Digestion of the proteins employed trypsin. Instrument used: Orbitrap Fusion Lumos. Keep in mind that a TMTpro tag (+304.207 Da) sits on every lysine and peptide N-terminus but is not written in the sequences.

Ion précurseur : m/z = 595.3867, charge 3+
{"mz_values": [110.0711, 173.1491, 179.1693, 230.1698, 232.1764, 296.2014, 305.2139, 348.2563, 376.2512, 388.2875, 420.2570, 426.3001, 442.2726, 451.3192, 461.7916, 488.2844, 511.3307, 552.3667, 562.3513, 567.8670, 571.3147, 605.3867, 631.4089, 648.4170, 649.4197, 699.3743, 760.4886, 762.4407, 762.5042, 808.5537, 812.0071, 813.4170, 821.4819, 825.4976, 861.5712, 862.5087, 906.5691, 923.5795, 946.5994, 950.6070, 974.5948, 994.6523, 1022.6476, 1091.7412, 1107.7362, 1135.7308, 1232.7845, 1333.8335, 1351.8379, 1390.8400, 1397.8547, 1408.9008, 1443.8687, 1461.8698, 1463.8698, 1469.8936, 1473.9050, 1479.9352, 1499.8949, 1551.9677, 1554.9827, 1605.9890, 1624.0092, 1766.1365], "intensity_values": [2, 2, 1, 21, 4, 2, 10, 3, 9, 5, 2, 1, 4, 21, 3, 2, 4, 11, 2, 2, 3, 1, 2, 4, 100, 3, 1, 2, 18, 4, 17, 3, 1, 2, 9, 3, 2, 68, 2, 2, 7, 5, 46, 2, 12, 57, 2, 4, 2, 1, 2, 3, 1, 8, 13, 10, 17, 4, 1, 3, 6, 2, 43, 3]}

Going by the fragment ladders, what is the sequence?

Precursor: m/z 595.3867; charge: 3+; neutral mass: 1783.138 Da.

y ions read from the C-terminal end; the starting point is water plus a proton (19.018):
y1 451.3192: +432.3014 = K(+304.21)
y2 552.3667: +101.0475 = T
y3 649.4197: +97.0530 = P
y4 762.5042: +113.0845 = L/I
y5 861.5712: +99.0670 = V
y7 1408.9008: +547.3296 = a gap (could be D + K(+304.21), in either order)
From the last y ion to the whole peptide (MH+): 375.24 = A with the terminal +304.21

b series, read from the N-terminus, starting from a proton (1.007):
b1 376.2512: +375.2439 = A with the terminal +304.21
b2 808.5537: +432.3025 = K(+304.21)
b3 923.5795: +115.0258 = D
b4 1022.6476: +99.0681 = V
b5 1135.7308: +113.0832 = L/I
b6 1232.7845: +97.0537 = P
b7 1333.8335: +101.0490 = T
Gap between the last b ion and the whole peptide (MH+, less water): 432.30 = K(+304.21)

AKDVLPTK matches; calculated mass 1783.139 Da. Telling L from I takes more than these masses.

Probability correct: 0.99
Assignments:
* 305.21 = cleaved tag
* 348.26 = a1
* 376.25 = b1
* 451.32 = y1
* 552.37 = y2
* 631.41 = y3-H2O
* 649.42 = y3
* 760.49 = internal KDVL
* 762.50 = y4
* 808.55 = b2
* 861.57 = y5
* 923.58 = b3
* 994.65 = a4
* 1022.65 = b4
* 1107.74 = a5
* 1135.73 = b5
* 1232.78 = b6
* 1333.83 = b7
* 1408.90 = y7